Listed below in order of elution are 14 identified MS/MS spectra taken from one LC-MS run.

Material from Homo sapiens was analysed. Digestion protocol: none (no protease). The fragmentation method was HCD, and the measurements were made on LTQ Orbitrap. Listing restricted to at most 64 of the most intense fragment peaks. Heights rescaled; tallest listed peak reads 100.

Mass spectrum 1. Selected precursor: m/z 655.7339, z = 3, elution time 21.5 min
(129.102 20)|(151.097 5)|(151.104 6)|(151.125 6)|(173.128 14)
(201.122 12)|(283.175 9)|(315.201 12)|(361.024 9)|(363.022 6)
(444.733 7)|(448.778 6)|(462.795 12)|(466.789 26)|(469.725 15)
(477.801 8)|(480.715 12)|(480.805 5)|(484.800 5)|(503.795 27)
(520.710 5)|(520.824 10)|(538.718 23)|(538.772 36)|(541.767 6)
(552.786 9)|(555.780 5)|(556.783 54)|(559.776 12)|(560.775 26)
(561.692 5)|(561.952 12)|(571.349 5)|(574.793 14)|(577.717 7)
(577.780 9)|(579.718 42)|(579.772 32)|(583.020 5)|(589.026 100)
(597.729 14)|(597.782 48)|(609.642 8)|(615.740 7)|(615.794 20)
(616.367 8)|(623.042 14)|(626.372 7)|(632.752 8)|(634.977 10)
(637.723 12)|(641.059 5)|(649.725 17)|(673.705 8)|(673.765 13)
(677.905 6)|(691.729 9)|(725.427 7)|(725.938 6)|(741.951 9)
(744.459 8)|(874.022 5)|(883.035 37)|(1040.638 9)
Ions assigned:
ion	m/z
y3 +PAK	315.201
y6 +TVT	616.367
y7 +K	744.459
y10 +PAK	1040.638
y10^2+	520.824
y11^2+ +T	571.349
y14^2+ +AAA	677.905
y15^2+ +K	741.951
y18^2+ +PGK	883.035
y18^3+	589.026
b2 +VT	201.122
b15^2+	725.938
y1-18	129.102
y18-18^2+	874.022
a2	173.128
precursor-18^3+	649.725
Proposed sequence: VTPGKKAAATPAKKTVTPAK
Probability correct: 0.90
Runners-up: n/a
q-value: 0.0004 | Precursor neutral mass: 1964.180 Da

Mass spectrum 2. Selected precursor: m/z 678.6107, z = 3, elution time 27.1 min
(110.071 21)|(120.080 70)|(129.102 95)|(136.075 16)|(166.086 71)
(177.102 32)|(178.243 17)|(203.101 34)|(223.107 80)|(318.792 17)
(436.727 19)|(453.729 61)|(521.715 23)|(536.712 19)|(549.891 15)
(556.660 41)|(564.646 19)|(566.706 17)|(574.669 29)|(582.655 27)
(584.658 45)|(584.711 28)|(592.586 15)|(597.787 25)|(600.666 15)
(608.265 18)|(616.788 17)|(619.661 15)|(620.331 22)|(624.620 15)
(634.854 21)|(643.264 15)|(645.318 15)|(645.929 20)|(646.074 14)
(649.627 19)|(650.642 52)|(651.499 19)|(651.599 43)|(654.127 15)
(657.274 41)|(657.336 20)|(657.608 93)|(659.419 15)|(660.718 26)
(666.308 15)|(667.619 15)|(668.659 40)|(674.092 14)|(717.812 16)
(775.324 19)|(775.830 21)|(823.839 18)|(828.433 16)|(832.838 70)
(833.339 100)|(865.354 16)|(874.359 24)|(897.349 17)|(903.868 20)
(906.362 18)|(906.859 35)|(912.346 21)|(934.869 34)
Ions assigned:
ion	m/z
y1 +F	166.086
y2 +G	223.107
b10^2+	616.788
b12^2+ +SD	717.812
b13^2+ +D	775.324
b14^2+ +D	832.838
b15^2+ +M[+15.9949]	906.362
b16^2+ +G	934.869
b10-17^2+	608.265
b14-18^2+	823.839
b15-18^2+	897.349
precursor-64^3+	657.274
imm. F	120.080
precursor-64^3+ 13C	657.608
b13^2+ 13C	775.830
b14^2+ 13C	833.339
b15^2+ 13C	906.859
Proposed sequence: KDEKKEESEESDDDM[+15.9949]GF
Probability correct: 0.90
Runners-up: n/a
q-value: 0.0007 | Precursor neutral mass: 2032.810 Da

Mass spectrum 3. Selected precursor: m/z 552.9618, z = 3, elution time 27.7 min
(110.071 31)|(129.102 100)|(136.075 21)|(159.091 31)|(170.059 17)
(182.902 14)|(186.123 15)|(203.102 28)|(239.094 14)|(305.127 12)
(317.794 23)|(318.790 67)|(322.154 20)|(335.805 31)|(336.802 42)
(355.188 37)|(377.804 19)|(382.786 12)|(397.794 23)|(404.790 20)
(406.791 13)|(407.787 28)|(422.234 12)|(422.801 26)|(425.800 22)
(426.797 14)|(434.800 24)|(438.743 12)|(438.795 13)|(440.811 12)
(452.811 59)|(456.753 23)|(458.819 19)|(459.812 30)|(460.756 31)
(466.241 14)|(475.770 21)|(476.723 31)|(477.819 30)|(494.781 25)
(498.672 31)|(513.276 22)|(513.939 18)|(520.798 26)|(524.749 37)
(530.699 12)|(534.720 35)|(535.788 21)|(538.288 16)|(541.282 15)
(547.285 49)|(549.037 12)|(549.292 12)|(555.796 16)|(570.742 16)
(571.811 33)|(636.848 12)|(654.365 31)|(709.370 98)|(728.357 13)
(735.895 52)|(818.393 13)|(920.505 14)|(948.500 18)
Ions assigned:
ion	m/z
y4	541.282
y6 +PA	709.370
y6^2+	355.188
y12^2+	654.365
y13^2+ +Y	735.895
b8	948.500
b11^2+ +PAR	636.848
b7-17	818.393
b8-17^2+	466.241
a2	322.154
a8	920.505
precursor-17^3+	547.285
imm. H	110.071
imm. Y	136.075
imm. W	159.091
Proposed sequence: WYKRGGSLPARHQT
Probability correct: 0.90
Runners-up: n/a
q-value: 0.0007 | Precursor neutral mass: 1655.864 Da

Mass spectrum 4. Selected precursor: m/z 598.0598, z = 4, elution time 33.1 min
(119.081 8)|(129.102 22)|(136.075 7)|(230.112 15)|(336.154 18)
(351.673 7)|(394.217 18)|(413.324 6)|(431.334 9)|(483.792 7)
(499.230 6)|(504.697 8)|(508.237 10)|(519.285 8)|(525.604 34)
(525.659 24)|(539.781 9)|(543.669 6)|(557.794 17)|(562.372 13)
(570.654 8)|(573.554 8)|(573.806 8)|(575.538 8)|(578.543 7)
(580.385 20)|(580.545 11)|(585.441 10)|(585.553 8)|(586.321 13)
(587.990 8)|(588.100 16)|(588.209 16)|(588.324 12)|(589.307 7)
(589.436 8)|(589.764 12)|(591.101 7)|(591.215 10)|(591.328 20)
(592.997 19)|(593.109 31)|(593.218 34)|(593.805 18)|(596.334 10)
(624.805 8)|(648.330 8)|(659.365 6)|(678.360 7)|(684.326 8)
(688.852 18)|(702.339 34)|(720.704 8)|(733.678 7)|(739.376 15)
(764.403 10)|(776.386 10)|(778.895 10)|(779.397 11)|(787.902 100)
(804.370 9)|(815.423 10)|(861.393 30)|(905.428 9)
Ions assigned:
ion	m/z
y4	519.285
y5 +E	648.330
y6 +Q	776.386
y7 +E	905.428
y10^2+ +ETI	624.805
y11^2+ +K	688.852
y12^2+ +T	739.376
y13^2+ +P	787.902
y13^3+	525.604
y18^3+	720.704
b2 +TQ	230.112
b6	702.339
b6^2+	351.673
b7 +L	815.423
y13-18^2+	778.895
b6-18	684.326
precursor-17^4+	593.805
y13-18^2+ 13C	779.397
Proposed sequence: TQEKNTLPTKETIEQEKRSE
Probability correct: 0.99
Runners-up: n/a
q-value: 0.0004 | Precursor neutral mass: 2388.210 Da

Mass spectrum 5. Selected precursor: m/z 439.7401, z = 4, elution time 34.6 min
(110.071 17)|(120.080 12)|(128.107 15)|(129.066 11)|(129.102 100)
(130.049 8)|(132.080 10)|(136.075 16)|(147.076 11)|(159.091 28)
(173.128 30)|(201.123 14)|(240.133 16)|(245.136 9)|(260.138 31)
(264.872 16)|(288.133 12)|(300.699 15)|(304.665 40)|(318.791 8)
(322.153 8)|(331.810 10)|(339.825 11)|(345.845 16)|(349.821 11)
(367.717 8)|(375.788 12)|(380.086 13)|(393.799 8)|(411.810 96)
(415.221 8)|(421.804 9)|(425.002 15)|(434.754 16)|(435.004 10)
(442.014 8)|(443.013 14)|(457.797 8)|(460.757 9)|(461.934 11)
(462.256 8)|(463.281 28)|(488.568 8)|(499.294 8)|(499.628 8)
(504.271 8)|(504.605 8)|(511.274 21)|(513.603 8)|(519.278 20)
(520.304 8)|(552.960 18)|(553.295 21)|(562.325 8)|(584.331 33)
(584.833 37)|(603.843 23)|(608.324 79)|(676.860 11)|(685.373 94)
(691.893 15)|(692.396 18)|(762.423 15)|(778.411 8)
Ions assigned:
ion	m/z
y1 +Q	147.076
y4 +ARH	511.274
y5 +P	608.324
y5^2+	304.665
y11^2+	603.843
y12^2+ +Y	685.373
y13^2+ +W	778.411
y13^3+	519.278
y14^3+ +T	552.960
b2 +VT	201.123
b9^3+	345.845
y1-18	129.066
y1-17	130.049
y12-17^2+	676.860
a2	173.128
int(PARH)	462.256
imm. H	110.071
imm. Y	136.075
imm. W	159.091
y14^3+ 13C	553.295
Proposed sequence: VTWYKRGGSLPARHQ
Probability correct: 0.99
Runners-up: n/a
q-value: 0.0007 | Precursor neutral mass: 1754.931 Da

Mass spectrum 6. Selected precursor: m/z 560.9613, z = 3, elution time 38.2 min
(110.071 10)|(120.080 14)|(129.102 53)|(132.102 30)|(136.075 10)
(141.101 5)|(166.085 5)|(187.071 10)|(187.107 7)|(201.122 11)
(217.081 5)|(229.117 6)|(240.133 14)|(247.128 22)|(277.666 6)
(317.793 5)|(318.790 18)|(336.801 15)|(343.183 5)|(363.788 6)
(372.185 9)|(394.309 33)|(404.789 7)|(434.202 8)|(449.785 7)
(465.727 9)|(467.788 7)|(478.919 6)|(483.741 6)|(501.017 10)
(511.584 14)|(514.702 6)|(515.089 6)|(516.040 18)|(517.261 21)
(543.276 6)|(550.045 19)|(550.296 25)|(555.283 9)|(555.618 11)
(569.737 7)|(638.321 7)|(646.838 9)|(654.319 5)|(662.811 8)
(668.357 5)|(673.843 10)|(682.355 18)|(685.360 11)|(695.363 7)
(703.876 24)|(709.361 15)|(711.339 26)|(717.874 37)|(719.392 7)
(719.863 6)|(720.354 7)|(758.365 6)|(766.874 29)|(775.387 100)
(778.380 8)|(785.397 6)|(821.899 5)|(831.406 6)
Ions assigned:
ion	m/z
y1 +L	132.102
y2 +D	247.128
y7	775.387
y13^2+	719.863
b11^2+	646.838
b12^2+ +A	682.355
b13^2+ +A	717.874
y2-18	229.117
y7-17	758.365
b11-17^2+	638.321
b12-17^2+	673.843
b13-17^2+	709.361
b14-17^2+	766.874
precursor-17^3+	555.283
imm. Y	136.075
precursor-17^3+ 13C	555.618
Proposed sequence: KNGRYSISRTEAADL
Probability correct: 0.90
Runners-up: n/a
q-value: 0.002 | Precursor neutral mass: 1679.862 Da

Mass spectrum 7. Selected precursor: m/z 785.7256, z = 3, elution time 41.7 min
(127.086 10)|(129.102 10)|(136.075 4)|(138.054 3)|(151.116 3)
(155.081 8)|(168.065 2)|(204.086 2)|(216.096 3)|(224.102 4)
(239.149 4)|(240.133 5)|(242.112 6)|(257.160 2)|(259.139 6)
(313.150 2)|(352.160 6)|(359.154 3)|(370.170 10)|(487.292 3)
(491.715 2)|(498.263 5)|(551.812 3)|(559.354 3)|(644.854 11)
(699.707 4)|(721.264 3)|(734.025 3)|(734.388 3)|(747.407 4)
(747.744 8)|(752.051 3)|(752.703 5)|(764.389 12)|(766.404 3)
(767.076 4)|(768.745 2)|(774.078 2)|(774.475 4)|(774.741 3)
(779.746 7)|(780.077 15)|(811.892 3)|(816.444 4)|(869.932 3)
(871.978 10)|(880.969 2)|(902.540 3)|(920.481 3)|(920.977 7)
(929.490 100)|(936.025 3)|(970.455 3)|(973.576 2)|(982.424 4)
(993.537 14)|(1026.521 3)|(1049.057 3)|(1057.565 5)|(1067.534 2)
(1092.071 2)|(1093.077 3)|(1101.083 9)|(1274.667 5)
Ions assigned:
ion	m/z
y5	559.354
y7 +SK	774.475
y8 +Q	902.540
y9 +A	973.576
y9^2+	487.292
y10^2+ +E	551.812
y12 +GD	1274.667
y16^2+	869.932
y19^2+ +GQK	1026.521
y21^3+ +GM[+15.9949]	752.703
b9	982.424
b9^2+	491.715
b3-64	240.133
a2	129.102
precursor-64^3+	764.389
imm. Y	136.075
Proposed sequence: VGM[+15.9949]GQKDSYVGDEAQSKRGILT
Probability correct: 0.90
Runners-up: n/a
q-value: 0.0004 | Precursor neutral mass: 2354.155 Da

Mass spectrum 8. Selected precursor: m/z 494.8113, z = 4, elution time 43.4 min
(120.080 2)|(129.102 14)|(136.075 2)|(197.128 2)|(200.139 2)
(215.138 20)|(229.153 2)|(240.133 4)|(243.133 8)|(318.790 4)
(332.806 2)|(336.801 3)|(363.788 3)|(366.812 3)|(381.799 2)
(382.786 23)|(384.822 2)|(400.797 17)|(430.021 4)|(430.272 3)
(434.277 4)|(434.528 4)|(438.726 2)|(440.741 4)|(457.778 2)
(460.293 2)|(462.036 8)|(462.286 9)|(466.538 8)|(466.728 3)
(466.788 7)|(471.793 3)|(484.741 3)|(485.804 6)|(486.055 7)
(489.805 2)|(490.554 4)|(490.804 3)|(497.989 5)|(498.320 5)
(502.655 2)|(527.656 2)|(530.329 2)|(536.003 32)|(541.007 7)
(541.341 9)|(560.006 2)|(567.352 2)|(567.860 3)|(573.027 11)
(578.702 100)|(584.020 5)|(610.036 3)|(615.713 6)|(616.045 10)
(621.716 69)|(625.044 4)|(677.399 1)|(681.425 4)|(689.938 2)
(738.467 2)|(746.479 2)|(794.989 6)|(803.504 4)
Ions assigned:
ion	m/z
y2 +PL	229.153
y11^2+	689.938
y11^3+	460.293
y12^2+ +I	746.479
y12^3+	497.989
y13^2+ +N	803.504
y13^3+	536.003
y14^3+ +K	578.702
y14^4+	434.277
y15^3+ +E	621.716
y15^4+	466.538
b2 +LE	243.133
b15^3+	615.713
y9-17^2+	567.860
y11-17^2+	681.425
y13-17^2+	794.989
a2	215.138
precursor-17^4+	490.554
y14^4+ 13C	434.528
y15^4+ 13C	466.788
precursor-17^4+ 13C	490.804
y12^3+ 13C	498.320
b15^3+ 13C	616.045
Proposed sequence: LEKNINIVRKRLNRPL
Probability correct: 0.90
Runners-up: n/a
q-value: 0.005 | Precursor neutral mass: 1975.216 Da

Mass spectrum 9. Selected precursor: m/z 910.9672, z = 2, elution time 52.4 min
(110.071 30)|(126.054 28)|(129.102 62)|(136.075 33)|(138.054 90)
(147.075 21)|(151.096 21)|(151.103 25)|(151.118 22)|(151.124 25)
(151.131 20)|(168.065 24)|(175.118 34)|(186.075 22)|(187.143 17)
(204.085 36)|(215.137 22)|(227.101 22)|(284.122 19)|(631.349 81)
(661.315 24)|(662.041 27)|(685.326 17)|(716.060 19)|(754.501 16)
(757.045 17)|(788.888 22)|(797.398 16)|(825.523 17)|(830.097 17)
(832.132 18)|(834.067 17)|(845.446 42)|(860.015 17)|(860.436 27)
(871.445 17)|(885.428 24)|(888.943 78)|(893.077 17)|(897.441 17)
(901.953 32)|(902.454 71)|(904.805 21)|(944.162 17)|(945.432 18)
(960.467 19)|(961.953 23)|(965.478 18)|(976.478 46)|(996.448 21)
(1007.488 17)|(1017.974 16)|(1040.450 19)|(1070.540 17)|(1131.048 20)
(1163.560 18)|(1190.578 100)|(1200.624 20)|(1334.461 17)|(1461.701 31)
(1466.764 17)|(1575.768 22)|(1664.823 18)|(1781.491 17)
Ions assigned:
ion	m/z
y1 +R	175.118
y6	631.349
y8 +VD	845.446
y9 +D	960.467
y15^2+	860.436
b2 +TL	215.137
b8	976.478
b10 +VD	1190.578
b14	1575.768
y13-17	1461.701
a2	187.143
precursor-18^2+	901.953
precursor-17^2+	902.454
Proposed sequence: TLQSFRQDVDNASLAR
Probability correct: 0.90
Runners-up: n/a
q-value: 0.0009 | Precursor neutral mass: 1819.920 Da

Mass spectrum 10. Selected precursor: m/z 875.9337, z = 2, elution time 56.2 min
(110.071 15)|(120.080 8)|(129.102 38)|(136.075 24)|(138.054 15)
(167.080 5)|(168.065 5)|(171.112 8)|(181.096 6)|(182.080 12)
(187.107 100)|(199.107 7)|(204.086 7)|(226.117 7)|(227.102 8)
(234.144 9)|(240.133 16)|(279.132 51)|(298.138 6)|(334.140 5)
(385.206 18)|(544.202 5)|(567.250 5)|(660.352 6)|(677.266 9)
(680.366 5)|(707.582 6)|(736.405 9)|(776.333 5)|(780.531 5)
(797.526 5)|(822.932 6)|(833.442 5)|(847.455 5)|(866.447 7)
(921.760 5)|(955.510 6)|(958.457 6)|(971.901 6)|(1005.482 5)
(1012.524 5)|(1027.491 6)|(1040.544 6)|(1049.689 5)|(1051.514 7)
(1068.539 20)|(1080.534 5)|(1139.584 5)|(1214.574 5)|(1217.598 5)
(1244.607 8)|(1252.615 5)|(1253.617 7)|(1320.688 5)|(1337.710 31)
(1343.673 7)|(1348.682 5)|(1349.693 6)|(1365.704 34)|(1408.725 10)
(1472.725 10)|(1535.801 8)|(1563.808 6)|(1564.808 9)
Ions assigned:
ion	m/z
y1 +Y	182.080
y2 +P	279.132
b2 +SV	187.107
b3 +M[+15.9949]	334.140
b12	1244.607
b13 +V	1343.673
b14 +E	1472.725
b14-64	1408.725
imm. Y	136.075
Proposed sequence: SVM[+15.9949]PSPKVSDTVVEPY
Probability correct: 0.90
Runners-up: n/a
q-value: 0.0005 | Precursor neutral mass: 1749.853 Da

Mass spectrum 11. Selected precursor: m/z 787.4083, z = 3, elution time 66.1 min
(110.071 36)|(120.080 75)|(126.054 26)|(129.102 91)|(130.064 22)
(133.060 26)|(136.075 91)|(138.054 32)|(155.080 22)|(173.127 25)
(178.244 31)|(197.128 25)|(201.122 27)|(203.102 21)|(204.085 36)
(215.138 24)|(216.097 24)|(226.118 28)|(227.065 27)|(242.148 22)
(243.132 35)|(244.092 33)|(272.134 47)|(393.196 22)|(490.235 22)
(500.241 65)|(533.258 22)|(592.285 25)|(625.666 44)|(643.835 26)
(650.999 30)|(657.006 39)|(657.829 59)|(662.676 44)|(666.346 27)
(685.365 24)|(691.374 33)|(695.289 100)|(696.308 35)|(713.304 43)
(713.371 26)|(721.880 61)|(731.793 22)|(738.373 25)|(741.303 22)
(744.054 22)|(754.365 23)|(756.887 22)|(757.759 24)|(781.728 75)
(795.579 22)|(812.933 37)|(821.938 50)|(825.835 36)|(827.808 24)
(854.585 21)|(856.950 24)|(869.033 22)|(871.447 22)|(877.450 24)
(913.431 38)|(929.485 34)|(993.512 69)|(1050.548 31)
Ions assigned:
ion	m/z
y1 +N	133.060
b2 +RD	272.134
b6^2+	393.196
b8^2+ +VD	500.241
b11^2+ +TTL	657.829
b12^2+ +K	721.880
b14^2+ +SL	821.938
b16^2+ +SQ	929.485
b17^2+ +Q	993.512
y2-18	244.092
b10-18^2+	592.285
b12-17^2+	713.371
b13-17^2+	756.887
b14-18^2+	812.933
b15-17^2+	856.950
precursor-17^3+	781.728
Proposed sequence: RDRDLEVDTTLKSLSQQIEN
Probability correct: 0.90
Runners-up: n/a
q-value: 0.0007 | Precursor neutral mass: 2359.203 Da

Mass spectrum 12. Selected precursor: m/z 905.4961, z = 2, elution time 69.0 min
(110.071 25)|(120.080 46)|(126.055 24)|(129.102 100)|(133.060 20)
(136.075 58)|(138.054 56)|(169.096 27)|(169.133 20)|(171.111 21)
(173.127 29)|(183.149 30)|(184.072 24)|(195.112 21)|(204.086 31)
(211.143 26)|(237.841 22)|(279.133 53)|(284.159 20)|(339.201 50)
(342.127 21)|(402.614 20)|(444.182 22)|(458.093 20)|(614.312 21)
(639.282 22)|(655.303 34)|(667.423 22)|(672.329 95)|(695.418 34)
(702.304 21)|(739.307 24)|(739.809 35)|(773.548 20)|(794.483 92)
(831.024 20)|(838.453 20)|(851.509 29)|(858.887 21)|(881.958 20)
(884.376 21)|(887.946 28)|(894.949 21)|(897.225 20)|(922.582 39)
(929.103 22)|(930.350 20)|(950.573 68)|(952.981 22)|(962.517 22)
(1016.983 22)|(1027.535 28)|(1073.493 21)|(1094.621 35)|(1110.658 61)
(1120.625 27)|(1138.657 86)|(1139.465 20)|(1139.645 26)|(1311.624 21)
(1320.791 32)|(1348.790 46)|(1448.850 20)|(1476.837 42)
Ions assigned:
ion	m/z
y1 +N	133.060
y7	672.329
b6	695.418
b7 +V	794.483
b8 +G	851.509
b9 +V	950.573
b11 +ST	1138.657
b13 +PL	1348.790
b14 +Q	1476.837
y5-18	444.182
y7-17	655.303
a6	667.423
a9	922.582
a11	1110.658
a13	1320.791
a14	1448.850
int(LPQ)	339.201
Proposed sequence: SRLPQLVGVSTPLQGGSN
Probability correct: 0.90
Runners-up: n/a
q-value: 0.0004 | Precursor neutral mass: 1808.978 Da

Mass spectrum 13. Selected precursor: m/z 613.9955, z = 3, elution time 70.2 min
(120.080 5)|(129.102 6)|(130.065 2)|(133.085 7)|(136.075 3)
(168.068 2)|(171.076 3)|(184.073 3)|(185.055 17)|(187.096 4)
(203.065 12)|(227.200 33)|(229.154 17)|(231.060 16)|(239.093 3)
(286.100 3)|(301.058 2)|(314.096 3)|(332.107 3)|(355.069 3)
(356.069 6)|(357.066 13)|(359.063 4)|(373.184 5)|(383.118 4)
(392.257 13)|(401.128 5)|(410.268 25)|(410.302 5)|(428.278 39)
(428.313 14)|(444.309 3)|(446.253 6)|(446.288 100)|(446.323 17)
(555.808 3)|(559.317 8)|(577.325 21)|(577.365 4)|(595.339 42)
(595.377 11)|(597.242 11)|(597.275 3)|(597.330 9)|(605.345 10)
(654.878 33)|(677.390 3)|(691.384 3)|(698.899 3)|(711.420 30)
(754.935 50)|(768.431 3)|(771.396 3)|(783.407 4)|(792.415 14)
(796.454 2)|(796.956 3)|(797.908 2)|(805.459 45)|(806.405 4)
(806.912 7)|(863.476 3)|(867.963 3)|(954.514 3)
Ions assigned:
ion	m/z
y2 +PI	229.154
y7	768.431
y8 +W	954.514
y9^2+ +R	555.808
y10^2+ +V	605.345
y11^2+ +V	654.878
y12^2+ +I	711.420
y13^2+ +S	754.935
y14^2+ +T	805.459
b2 +DD	231.060
b3 +T	332.107
b14^2+	806.405
y14-18^2+	796.454
b3-18	314.096
b4-18	401.128
a2	203.065
y14-18^2+ 13C	796.956
b14^2+ 13C	806.912
Proposed sequence: DDTSIVVRWSRPQAPI
Probability correct: 0.99
Runners-up: n/a
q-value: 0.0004 | Precursor neutral mass: 1838.965 Da

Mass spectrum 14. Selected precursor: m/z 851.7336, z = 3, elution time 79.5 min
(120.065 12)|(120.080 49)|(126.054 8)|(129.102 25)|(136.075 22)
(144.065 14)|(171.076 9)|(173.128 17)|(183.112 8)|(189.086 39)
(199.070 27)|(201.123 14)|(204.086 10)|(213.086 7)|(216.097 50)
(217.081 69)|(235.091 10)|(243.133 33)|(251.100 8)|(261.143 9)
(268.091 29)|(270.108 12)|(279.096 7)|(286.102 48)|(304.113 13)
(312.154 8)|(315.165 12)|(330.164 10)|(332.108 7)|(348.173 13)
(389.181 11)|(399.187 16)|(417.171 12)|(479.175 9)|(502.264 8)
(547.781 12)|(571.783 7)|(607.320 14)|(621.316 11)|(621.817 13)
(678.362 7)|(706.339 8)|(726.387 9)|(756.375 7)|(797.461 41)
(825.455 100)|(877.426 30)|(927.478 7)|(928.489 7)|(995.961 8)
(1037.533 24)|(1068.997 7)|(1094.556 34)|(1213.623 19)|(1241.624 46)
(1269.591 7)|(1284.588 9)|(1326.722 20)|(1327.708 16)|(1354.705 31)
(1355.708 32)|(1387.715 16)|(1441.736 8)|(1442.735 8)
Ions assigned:
ion	m/z
y1 +T	120.065
y2 +D	235.091
y11	1284.588
y13^2+ +KV	756.375
y18^2+	1068.997
b2 +DT	217.081
b3 +S	304.113
b11	1269.591
b2-18	199.070
b3-18	286.102
b4-18	399.187
a2	189.086
int(VET-18)	312.154
int(VET)	330.164
int(SDE)	332.108
int(FSDE)	479.175
imm. F	120.080
imm. Y	136.075
Proposed sequence: DTSLFSDEFKVETSNKVLDYDT
Probability correct: 0.90
Runners-up: n/a
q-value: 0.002 | Precursor neutral mass: 2552.179 Da
Probable second peptide in the scan: TNVPRASVPDGFLSEL/2 at m/z 851.44, with b2 216.097, y2 261.143, b3 315.165, y3 348.173, b7 726.387, b8 825.455, y8 877.426, b10 1037.533, b11 1094.556, b12 1241.624, b13 1354.705, y13 1387.715, b14 1441.736